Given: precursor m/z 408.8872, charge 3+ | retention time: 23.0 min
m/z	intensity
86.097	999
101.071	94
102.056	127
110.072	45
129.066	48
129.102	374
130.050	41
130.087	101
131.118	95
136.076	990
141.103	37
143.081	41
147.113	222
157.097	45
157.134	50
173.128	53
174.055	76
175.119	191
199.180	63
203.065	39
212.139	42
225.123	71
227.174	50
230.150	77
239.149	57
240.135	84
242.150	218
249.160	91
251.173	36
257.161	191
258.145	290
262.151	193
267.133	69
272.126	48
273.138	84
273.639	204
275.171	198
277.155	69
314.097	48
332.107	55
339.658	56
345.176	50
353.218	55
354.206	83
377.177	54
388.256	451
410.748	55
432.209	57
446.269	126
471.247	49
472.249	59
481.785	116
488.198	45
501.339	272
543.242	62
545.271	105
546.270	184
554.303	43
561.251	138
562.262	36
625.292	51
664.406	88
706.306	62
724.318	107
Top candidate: TKDSEYLLQK (0.99)
Modified residues: none | Precursor error: +0.0 ppm | Share of listed intensity explained: 69% | Protein's organism: Frankia alni | Neutral mass: 1223.640 Da | Residues the ladder does not order: T1-K2
What each peak is: Imm-L/I at 86.097 | Imm-Q at 101.071 | Imm-E at 102.056 | y1-H2O at 129.102 | y1-NH3 at 130.087 | Imm-Y at 136.076 | y1 at 147.113 | internal-LL-CO at 199.180 | internal-DS at 203.065 | b2-H2O at 212.139 | internal-LL at 227.174 | b2 at 230.150 | internal-LQ at 242.150 | internal-YL-CO at 249.160 | y4++ at 251.173 | y2-H2O at 257.161 | y2-NH3 at 258.145 | b5-H2O++ at 272.126 | y2 at 275.171 | internal-YL at 277.155 | internal-DSE-H2O at 314.097 | internal-DSE at 332.107 | b3 at 345.176 | y3 at 388.256 | b4 at 432.209 | y4 at 501.339 | b5-H2O at 543.242 | b5 at 561.251 | y5 at 664.406 | b6-H2O at 706.306 | b6 at 724.318

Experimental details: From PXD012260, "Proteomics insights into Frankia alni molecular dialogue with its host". The sample under study is from Frankia alni ACN14a. Proteins were cut into peptides with trypsin. Measured on Q Exactive.